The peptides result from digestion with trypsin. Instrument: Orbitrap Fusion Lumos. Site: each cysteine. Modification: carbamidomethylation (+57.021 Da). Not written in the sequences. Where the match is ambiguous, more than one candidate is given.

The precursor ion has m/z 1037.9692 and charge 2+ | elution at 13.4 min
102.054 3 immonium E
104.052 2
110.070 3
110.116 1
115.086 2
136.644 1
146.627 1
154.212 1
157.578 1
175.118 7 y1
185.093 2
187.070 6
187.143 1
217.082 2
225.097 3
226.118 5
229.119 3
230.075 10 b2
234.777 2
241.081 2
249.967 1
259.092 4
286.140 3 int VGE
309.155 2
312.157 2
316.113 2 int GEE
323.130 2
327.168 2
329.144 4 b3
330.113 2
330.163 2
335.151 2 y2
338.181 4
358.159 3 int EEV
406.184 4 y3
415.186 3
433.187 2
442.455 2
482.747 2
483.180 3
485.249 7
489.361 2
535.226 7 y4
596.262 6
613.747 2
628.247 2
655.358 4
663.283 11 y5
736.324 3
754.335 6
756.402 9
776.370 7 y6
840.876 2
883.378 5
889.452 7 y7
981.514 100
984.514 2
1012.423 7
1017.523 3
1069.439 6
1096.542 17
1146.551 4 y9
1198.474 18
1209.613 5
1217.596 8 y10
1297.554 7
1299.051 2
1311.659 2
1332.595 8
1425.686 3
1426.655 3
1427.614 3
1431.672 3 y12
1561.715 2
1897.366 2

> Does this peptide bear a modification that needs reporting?
Modifications to report: none.

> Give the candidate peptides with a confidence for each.
DNVGEEVDAEQLIQEACR
Assignment confidence: very strong, 99%

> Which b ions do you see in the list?
b2 and b3.

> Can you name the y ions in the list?
y1, y2, y3, y4, y5, y6, y7, y9, y10 and y12.

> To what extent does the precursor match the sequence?
Error -1.7 ppm vs. calculated m/z 1037.9709.

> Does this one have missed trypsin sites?
No missed cleavages.